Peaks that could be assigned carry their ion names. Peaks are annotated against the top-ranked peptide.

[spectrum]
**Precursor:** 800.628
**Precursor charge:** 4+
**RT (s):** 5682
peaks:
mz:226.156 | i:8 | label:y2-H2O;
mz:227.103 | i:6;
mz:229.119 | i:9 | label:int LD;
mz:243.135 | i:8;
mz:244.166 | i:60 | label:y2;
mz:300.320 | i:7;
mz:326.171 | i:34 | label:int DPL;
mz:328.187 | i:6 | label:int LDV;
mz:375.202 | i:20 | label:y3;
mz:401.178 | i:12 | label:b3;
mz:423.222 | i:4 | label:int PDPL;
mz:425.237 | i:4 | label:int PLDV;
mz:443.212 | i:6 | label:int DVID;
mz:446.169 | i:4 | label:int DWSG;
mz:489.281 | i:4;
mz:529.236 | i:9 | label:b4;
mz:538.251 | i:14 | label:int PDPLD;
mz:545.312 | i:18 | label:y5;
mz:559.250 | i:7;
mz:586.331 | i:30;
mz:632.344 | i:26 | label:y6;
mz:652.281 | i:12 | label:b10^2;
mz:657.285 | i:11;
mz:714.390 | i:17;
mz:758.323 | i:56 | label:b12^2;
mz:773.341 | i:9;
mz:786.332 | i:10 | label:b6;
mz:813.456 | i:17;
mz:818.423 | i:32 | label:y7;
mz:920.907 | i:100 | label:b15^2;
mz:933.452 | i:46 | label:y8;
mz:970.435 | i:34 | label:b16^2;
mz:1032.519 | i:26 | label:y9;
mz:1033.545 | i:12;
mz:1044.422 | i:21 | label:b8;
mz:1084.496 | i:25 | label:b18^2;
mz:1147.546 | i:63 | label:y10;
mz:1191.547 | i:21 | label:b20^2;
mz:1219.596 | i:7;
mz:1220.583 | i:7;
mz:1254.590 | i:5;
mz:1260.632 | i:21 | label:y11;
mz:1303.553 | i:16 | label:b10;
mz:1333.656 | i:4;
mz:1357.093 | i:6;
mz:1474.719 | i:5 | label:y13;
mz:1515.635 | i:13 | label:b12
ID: REDQQEEEKMPDPLDVIDVDWSGLMPK - 0.99
Molecular formula: C137H215N35O49S2
Protein match: Zinc finger CCCH domain-containing protein 13 (Zc3h13, E9Q784)
Location: 1541-1567
Organism: Mus musculus
Order not fixed by the main ion series: R1-D3, Q5-E6, K9-M10, P11-D12, P13-L14, G23-L24, P26-K27

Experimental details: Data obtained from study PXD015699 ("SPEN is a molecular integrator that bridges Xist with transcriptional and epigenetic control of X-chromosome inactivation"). The biological material was derived from Mus musculus. Conditions of this sample: material: nuclear extract; extract: GFP-trap immunoprecipitate. Digestion: trypsin. Mass spectrometer: Q Exactive HF-X. Fragmentation method: HCD.